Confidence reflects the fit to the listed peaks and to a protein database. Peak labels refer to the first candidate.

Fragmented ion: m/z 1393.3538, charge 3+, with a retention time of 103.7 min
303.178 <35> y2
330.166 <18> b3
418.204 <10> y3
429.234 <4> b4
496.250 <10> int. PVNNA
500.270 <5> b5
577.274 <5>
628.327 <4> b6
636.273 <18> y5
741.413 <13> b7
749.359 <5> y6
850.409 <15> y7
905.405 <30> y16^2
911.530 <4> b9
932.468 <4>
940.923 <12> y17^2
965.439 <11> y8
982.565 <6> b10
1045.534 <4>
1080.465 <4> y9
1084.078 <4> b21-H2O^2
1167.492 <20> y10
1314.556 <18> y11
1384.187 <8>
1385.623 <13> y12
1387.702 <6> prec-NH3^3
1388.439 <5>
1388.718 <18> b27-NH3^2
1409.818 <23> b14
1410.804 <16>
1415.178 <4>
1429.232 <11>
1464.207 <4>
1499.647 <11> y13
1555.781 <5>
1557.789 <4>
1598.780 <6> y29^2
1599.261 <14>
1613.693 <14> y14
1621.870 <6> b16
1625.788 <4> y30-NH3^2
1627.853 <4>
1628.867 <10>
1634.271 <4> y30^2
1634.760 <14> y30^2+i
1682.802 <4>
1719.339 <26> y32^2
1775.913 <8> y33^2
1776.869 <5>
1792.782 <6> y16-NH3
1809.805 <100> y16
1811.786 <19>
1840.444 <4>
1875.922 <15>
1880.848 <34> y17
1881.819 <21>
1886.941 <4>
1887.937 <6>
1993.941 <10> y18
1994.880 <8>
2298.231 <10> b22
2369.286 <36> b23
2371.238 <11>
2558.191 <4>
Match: TDLVAQLGLASALRPDGEYTLLAPVNNAFSDDTLSMDQR
Match confidence: near certain
Formula: C180H289N49O63S
Error: -5.8 ppm
Explained intensity: 75%
Source protein: Periostin (POSTN, Q15063)
Organism: Homo sapiens
Observed mass: 4177.040 Da
Order not shown by the fragments: T1-L3, G8-L9, S11-R14, P15-D16, G17-L21, P24-V25, S35-M36, Q38-R39

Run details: The sample was prepared from Homo sapiens. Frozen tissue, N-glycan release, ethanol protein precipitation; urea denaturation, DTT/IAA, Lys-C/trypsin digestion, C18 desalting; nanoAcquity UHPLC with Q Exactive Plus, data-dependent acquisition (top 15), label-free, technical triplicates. Ion dissociation was performed by HCD.